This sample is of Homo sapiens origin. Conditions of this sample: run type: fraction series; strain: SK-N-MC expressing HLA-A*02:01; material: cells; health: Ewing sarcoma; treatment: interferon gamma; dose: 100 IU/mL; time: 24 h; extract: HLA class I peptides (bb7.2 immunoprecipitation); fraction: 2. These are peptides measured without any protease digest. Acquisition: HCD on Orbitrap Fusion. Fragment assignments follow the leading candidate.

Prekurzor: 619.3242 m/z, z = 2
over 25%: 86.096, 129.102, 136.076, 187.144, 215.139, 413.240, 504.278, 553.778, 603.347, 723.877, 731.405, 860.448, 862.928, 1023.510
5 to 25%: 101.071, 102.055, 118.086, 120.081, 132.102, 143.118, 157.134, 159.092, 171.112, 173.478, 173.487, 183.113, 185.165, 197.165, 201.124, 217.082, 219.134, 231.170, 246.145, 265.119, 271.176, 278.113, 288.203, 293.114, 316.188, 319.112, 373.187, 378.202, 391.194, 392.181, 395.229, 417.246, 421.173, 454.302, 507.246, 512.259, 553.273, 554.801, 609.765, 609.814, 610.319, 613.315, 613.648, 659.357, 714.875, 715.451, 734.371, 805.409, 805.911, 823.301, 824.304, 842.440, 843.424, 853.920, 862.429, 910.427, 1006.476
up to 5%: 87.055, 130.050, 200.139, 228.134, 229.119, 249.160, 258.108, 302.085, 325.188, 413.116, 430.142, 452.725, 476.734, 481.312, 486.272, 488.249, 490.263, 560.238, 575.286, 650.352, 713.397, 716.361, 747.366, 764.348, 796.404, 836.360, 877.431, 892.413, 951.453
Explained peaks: 132.102: y1, 288.203: y2, 417.246: y3, 504.278: y4, 603.347: y5, 731.405: y6, 860.448: y7, 1023.510: y8, 512.259: y8²⁺, 215.139: b2, 378.202: b3, 507.246: b4, 734.371: b6, 553.778: b9²⁺, 271.176: y2-NH3, 486.272: y4-H2O, 713.397: y6-H2O, 842.440: y7-H2O, 843.424: y7-NH3, 1006.476: y8-NH3, 716.361: b6-H2O, 187.144: a2, 610.319: prec-H2O²⁺, 200.139: int QV-CO, 217.082: int SE, 228.134: int QV, 258.108: int EQ, 265.119: int YE-CO, 293.114: int YE, 421.173: int YEQ, 86.096: immonium L/I, 101.071: immonium Q, 102.055: immonium E, 136.076: immonium Y
Possible sequences:
#1 TLYEQVSERL | almost certain, 99%
Chemical formula: C54H88N14O19; Calculated mass: 1236.6350 Da; Matched intensity: 56%; Protein's organism: Homo sapiens; Precursor neutral mass: 1236.634 Da; Order not fixed by the main ion series: T1-L2